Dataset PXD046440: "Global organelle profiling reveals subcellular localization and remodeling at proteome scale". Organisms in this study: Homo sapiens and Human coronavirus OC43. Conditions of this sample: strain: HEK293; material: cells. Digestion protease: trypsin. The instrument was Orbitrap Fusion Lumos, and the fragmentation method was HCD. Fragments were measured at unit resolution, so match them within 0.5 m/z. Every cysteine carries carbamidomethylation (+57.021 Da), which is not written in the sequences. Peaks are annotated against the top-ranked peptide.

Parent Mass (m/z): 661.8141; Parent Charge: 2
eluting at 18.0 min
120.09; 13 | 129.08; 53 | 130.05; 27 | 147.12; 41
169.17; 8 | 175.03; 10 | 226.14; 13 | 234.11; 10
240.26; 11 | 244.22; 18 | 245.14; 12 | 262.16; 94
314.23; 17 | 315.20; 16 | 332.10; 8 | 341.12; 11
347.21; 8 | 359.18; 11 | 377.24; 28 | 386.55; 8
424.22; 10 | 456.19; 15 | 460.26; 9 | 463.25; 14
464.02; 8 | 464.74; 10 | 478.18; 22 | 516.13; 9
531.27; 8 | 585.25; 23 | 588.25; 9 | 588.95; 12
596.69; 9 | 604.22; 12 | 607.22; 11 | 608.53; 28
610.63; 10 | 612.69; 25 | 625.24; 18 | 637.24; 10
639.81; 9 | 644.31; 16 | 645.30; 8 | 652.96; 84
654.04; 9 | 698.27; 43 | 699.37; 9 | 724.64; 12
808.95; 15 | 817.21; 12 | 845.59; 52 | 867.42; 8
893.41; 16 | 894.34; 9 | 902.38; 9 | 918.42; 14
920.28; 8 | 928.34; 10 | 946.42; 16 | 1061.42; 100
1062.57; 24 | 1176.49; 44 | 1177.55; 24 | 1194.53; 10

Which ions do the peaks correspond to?
1061.42 is b9, 262.16 is y2, 652.96 is prec-H2O^2+, 129.08 is y1-H2O, 845.59 is b7, 1176.49 is b10, 698.27 is b6, 147.12 is y1, 377.24 is y3, 1062.57 is b9 isotope, 1177.55 is b10 isotope, 585.25 is b5, 478.18 is y4, 625.24 is y5, 946.42 is b8, 456.19 is b4, 918.42 is a8, 120.09 is immonium F, 341.12 is b3, 607.22 is y5-H2O, 359.18 is y3-H2O, 928.34 is b8-H2O, 699.37 is b6 isotope, 867.42 is y7

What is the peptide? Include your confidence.
PSRDELFTDDK (0.99)

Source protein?
Carnitine O-palmitoyltransferase 2, mitochondrial (CPT2, P23786, Homo sapiens), residues 229 to 239.

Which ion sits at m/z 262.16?
It is y2 at m/z 262.16: the last 2 residues (DK), charge 1+.